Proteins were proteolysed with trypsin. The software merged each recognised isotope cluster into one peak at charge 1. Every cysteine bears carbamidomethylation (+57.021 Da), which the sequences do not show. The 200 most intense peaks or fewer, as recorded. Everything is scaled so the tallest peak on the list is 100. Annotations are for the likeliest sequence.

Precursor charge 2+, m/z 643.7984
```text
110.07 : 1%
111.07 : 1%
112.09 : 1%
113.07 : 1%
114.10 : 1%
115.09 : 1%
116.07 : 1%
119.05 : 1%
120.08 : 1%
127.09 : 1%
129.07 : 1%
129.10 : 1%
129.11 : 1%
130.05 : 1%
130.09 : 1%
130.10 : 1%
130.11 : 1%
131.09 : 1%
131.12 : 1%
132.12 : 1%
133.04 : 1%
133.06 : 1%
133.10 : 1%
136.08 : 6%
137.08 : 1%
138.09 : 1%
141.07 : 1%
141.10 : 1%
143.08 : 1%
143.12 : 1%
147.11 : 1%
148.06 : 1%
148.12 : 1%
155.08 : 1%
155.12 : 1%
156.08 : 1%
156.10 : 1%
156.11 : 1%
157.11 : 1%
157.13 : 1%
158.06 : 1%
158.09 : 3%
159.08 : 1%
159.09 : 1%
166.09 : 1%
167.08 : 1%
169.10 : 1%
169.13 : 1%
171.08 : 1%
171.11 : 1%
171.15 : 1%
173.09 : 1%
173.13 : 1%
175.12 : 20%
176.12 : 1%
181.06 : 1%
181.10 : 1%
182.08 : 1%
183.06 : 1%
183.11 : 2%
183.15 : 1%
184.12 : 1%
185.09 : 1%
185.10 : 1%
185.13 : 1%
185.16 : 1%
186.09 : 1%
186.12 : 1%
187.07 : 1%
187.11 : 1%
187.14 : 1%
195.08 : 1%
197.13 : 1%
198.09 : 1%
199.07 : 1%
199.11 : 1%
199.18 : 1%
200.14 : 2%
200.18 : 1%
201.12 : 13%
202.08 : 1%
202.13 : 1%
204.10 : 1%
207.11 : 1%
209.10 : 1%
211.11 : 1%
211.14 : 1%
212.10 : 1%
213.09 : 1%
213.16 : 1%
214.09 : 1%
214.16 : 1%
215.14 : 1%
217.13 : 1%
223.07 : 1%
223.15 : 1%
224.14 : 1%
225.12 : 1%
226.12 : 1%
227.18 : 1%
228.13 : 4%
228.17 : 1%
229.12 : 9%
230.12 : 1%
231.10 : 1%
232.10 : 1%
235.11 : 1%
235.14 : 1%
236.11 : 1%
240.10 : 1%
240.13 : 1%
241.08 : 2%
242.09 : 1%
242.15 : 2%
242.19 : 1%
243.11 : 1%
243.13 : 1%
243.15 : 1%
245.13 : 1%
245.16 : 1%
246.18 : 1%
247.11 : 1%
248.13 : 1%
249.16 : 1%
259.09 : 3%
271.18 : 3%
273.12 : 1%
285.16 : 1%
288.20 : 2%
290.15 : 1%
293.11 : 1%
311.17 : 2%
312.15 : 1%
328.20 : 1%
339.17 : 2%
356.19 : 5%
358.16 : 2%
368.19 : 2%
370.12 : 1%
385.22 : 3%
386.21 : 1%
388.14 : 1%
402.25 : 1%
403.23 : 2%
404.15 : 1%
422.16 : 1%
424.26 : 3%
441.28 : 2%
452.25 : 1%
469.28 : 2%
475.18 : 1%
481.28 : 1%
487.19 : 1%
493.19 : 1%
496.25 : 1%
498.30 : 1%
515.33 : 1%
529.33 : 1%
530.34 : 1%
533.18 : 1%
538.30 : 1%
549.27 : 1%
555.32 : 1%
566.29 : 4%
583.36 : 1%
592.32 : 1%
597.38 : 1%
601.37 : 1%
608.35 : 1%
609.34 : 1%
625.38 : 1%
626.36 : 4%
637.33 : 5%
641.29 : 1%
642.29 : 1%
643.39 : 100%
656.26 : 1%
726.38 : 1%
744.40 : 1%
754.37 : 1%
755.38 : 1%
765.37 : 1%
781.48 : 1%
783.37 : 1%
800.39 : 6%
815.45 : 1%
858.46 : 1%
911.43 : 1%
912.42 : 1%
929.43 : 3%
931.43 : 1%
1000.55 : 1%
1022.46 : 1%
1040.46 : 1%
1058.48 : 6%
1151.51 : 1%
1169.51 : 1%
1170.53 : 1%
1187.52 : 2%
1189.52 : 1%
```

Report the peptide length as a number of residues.
Residue count: 10.

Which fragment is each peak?
175.12 (y1); 290.15 (y2); 403.23 (y3); 566.29 (y4); 637.33 (y5); 800.39 (y6); 929.43 (y7); 1058.48 (y8); 1187.52 (y9); 229.12 (b2); 358.16 (b3); 157.11 (y1-H2O); 158.09 (y1-NH3); 273.12 (y2-NH3); 385.22 (y3-H2O); 549.27 (y4-NH3); 783.37 (y6-NH3); 911.43 (y7-H2O); 1040.46 (y8-H2O); 1169.51 (y9-H2O); 211.11 (b2-H2O); 201.12 (a2); 207.11 (YA-CO internal); 231.10 (EE-CO internal); 235.11 (YA internal); 241.08 (EE-H2O internal); 259.09 (EE internal); 293.11 (EY internal); 370.12 (EEE-H2O internal); 388.14 (EEE internal); 404.15 (EEY-H2O internal); 422.16 (EEY internal); 493.19 (EEYA internal); 112.09 (immonium R-NH3); 129.11 (immonium R); 136.08 (immonium Y); 137.08 (immonium Y isotope); 159.09 (y1-NH3 isotope); 176.12 (y1 isotope); 202.13 (a2 isotope); 230.12 (b2 isotope); 232.10 (EE-CO internal isotope); 236.11 (YA internal isotope); 242.09 (EE-H2O internal isotope)

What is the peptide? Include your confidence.
VEEEYAYLDR
How sure: 99%

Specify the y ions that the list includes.
y1, y2, y3, y4, y5, y6, y7, y8 and y9.

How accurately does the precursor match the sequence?
Theory gives m/z 643.7986; the error is then -0.3 ppm.

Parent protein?
tRNA (uracil(54)-C(5))-methyltransferase (LOC118281786, A0A9R0F194, Spodoptera frugiperda), residues 22 to 31 (not unique: other genes encoding it, 1).